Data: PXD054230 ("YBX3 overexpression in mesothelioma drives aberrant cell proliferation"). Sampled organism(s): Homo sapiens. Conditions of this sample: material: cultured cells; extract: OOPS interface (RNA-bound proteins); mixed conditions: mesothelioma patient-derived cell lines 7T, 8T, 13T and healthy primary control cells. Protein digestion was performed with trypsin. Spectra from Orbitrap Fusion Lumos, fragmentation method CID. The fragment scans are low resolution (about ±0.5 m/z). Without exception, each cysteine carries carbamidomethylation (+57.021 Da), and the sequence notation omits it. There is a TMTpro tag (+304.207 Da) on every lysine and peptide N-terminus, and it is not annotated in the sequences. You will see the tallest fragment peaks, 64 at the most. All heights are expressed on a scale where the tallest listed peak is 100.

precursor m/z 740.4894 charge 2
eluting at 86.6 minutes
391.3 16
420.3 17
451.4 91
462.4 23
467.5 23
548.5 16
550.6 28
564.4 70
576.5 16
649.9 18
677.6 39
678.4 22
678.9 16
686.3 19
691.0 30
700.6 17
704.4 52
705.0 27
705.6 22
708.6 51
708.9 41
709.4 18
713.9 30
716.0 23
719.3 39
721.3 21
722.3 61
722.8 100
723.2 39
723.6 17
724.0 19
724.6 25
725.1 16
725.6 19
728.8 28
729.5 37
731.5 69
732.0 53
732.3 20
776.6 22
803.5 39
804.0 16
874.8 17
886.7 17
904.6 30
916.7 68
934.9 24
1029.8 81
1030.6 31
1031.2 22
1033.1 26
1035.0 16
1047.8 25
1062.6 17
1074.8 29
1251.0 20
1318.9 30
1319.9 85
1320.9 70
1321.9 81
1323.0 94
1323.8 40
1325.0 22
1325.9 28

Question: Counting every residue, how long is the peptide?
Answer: Residue count: 8.

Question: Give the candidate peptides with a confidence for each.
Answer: TGIQVLLK - 0.99

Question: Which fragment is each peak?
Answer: 451.4 y1, 564.4 y2, 677.6 y3, 776.6 y4, 904.6 y5, 1074.8 y7, 576.5 b3, 704.4 b4, 803.5 b5, 916.7 b6, 1029.8 b7, 548.5 a3, 731.5 parent-H2O^2, 678.4 y3 isotope

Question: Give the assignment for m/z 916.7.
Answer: m/z 916.7 corresponds to b6, i.e. the first 6 residues (TGIQVL), charge 1+.

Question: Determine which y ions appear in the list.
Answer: y1, y2, y3, y4, y5 and y7.

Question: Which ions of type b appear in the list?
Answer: b3, b4, b5, b6 and b7.